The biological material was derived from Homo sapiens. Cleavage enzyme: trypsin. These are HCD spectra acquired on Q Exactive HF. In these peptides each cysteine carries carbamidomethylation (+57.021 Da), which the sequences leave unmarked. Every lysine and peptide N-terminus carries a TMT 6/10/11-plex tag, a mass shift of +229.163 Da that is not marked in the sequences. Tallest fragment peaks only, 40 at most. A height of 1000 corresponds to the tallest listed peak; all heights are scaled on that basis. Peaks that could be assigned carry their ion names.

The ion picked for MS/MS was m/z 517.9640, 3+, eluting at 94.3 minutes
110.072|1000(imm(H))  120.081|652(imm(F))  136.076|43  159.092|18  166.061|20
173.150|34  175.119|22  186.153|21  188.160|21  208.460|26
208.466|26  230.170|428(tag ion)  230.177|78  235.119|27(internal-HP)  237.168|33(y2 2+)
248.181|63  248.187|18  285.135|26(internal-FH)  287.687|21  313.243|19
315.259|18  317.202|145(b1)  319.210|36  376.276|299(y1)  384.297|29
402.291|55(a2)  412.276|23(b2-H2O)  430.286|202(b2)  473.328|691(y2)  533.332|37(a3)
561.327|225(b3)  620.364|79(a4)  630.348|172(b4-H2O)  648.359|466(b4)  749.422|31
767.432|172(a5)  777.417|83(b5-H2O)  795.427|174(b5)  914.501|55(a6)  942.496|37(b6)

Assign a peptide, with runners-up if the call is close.
SIMSFFHPK (firm, 99%)

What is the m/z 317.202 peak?
The peak at m/z 317.202 is the ion b1, which here means the first residue (S), charge 1+.

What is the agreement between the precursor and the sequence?
Computed m/z 517.9634, giving +1.1 ppm error.

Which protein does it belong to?
DNA ligase 1 (LIG1, P18858), residues 4 to 12.